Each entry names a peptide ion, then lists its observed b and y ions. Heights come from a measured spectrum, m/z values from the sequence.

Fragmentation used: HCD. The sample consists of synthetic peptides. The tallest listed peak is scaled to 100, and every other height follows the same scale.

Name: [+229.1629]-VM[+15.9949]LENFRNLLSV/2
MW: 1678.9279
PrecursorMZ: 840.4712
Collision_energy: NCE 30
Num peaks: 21
205.1183 15 y2
318.2024 6 y3
329.2386 77 b1
476.2740 20 b2
545.3293 6 y5
568.3102 28 b7++
589.3581 11 b3
602.8379 6 y10++
625.3317 21 b8++
681.8737 38 b9++
701.4304 12 y6
718.4007 26 b4
738.4157 100 b10++
781.9318 67 b11++
832.4436 49 b5
848.4988 13 y7
962.5418 43 y8
979.5120 12 b6
1091.5844 25 y9
1204.6685 27 y10
1351.7039 42 y11

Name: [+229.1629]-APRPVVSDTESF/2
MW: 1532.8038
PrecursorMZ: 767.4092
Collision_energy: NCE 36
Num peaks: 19
166.0863 24 y1
253.1183 20 y2
301.2073 18 b1
425.2790 3 b6++
468.7950 5 b7++
526.3085 100 b8++
554.3612 6 b3
576.8323 18 b9++
641.3536 56 b10++
684.8697 25 b11++
750.4824 2 b5
849.5508 6 b6
936.5828 3 b7
980.4571 2 y9
1051.6097 30 b8
1152.6575 6 b9
1233.6110 25 y11
1281.7001 10 b10
1368.7321 2 b11

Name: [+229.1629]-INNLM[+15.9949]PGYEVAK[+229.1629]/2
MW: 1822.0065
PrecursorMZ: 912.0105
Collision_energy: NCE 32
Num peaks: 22
343.2543 30 b1
376.2757 34 y1
447.3128 30 y2
457.2972 17 b2
496.7843 2 y7++
546.3813 21 y3
571.3401 33 b3
675.4238 13 y4
684.4242 51 b4
831.4596 41 b5
838.4872 9 y5
895.5087 8 y6
985.5338 2 b7
992.5614 100 y7
1139.5968 8 y8
1148.5972 3 b8
1252.6809 3 y9
1277.6398 4 b9
1366.7238 2 y10
1376.7081 3 b10
1447.7452 3 b11
1480.7667 5 y11

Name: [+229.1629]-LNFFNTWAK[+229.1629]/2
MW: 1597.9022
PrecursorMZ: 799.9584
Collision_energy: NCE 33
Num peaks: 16
343.2543 100 b1
376.2757 97 y1
447.3128 71 y2
457.2972 63 b2
604.3656 35 b3
633.3922 32 y3
734.4398 19 y4
751.4340 19 b4
848.4828 20 y5
865.4769 14 b5
966.5247 12 b6
995.5512 15 y6
1142.6196 7 y7
1152.6040 6 b7
1223.6411 5 b8
1256.6625 7 y8

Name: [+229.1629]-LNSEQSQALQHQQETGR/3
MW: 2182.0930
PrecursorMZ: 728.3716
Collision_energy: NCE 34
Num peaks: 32
175.1190 20 y1
232.1404 14 y2
333.1881 43 y3
343.2543 17 b1
428.2070 66 y7++
457.2972 22 b2
462.2307 26 y4
492.2363 6 y8++
548.7783 14 y9++
584.2969 12 y10++
590.2892 52 y5
673.3718 85 b4
691.8422 4 y12++
718.3478 84 y6
733.3835 13 b11++
755.8715 2 y13++
797.4128 11 b12++
801.4304 58 b5
855.4067 100 y7
861.4421 5 b13++
888.4624 32 b6
925.9633 5 b14++
983.4653 55 y8
1004.9979 3 b16++
1016.5210 26 b7
1087.5581 44 b8
1096.5494 23 y9
1167.5865 17 y10
1200.6422 20 b9
1295.6451 4 y11
1328.7008 14 b10
1382.6771 5 y12

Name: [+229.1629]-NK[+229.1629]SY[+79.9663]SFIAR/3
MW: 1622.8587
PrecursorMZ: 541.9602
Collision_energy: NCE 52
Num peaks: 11
175.1190 100 y1
246.1561 25 y2
344.2131 21 b1
351.2392 8 b2++
359.2401 10 y3
394.7552 28 b3++
506.3085 14 y4
516.2700 6 b4++
559.7860 5 b5++
593.3406 10 y5
923.4023 3 y7

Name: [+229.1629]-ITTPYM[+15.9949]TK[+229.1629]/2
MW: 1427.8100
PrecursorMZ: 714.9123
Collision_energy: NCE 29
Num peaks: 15
343.2543 100 b1
376.2757 27 y1
442.7411 13 y5++
444.3019 48 b2
477.3234 20 y2
493.2649 2 y6++
545.3496 100 b3
624.3588 9 y3
787.4221 5 y4
805.4657 13 b5
884.4749 79 y5
952.5011 7 b6
985.5226 18 y6
1053.5488 6 b7
1086.5703 64 y7

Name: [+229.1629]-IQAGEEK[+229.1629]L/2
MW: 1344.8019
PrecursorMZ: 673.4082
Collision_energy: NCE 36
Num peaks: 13
343.2543 100 b1
471.3128 83 b2
489.3598 50 y2
542.3500 38 b3
599.3714 14 b4
607.8609 49 b7++
618.4024 42 y3
728.4140 38 b5
747.4450 12 y4
804.4664 60 y5
857.4566 38 b6
875.5035 66 y6
1003.5621 94 y7